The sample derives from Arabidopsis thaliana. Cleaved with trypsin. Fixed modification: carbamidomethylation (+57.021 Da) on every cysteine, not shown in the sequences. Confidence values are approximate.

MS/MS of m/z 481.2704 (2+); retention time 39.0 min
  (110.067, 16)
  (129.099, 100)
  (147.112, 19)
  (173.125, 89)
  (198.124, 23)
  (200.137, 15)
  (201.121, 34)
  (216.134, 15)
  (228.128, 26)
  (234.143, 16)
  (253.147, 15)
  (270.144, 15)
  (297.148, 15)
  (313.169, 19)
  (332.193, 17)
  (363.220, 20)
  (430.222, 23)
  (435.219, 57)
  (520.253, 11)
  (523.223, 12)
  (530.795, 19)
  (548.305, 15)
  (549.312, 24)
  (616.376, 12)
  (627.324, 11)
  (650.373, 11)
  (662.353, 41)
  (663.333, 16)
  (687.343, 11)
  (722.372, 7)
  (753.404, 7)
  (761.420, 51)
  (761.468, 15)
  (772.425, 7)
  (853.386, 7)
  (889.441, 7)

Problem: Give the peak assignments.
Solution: 147.112 -> y1 +K, 234.143 -> y2 +S, 435.219 -> y4 +SN, 662.353 -> y6 +IN, 761.420 -> y7 +V, 201.121 -> b2 +SI, 216.134 -> y2-H2O, 173.125 -> a2

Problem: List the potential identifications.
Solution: SIVINSNSK
P(correct): 95%

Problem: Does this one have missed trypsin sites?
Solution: No missed sites.